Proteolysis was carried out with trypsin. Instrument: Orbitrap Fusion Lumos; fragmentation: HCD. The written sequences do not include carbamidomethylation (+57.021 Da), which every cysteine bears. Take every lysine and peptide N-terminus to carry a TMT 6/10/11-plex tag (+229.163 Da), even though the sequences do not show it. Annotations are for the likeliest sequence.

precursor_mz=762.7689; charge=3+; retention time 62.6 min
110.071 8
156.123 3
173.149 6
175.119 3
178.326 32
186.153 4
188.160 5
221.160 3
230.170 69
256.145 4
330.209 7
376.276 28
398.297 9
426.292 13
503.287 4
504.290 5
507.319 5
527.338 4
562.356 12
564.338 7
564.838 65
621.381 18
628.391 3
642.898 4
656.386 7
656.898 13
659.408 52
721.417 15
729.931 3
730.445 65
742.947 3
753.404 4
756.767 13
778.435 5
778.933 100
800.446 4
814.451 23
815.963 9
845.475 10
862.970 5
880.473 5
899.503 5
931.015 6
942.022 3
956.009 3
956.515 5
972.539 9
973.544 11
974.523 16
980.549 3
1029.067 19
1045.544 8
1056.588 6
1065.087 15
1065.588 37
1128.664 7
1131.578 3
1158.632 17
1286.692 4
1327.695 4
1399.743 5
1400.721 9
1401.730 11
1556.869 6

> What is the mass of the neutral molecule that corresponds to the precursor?
Computed: 2285.285 Da. Method: (m/z − 1.00728) × 3.

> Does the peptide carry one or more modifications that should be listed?
No, none.

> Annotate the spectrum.
y1+ +K = 376.276 | y2+ +W = 562.356 | y3+ +P = 659.408 | y3++ = 330.209 | y4+ +A = 730.445 | y5+ +D = 845.475 | y6+ +E = 974.523 | y7+ +A = 1045.544 | y8+ +L = 1158.632 | y10++ +KD = 815.963 | y11++ +E = 880.473 | y12++ +T = 931.015 | y13++ +V = 980.549 | b2+ +PV = 426.292 | b3+ +T = 527.338 | b4+ +E = 656.386 | b5++ +K = 507.319 | b6+ +D = 1128.664 | b6++ = 564.838 | b7++ +L = 621.381 | b8++ +A = 656.898 | b9++ +E = 721.417 | b10+ +D = 1556.869 | b10++ = 778.933 | b11++ +A = 814.451 | b12++ +P = 862.970 | b13++ +W = 956.009 | y6-H2O+ = 956.515 | a2+ = 398.297 | a4+ = 628.391 | precursor-H2O+++ = 756.767 | cleaved tag = 230.170

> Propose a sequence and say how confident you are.
PVTEKDLAEDAPWK
Assignment confidence: 0.99

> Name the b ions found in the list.
b2, b3, b4, b5, b6, b7, b8, b9, b10, b11, b12 and b13.

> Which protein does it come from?
Filamin-B (FLNB, O75369), residues 2 to 15.

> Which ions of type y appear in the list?
y1, y2, y3, y4, y5, y6, y7, y8, y10, y11, y12 and y13.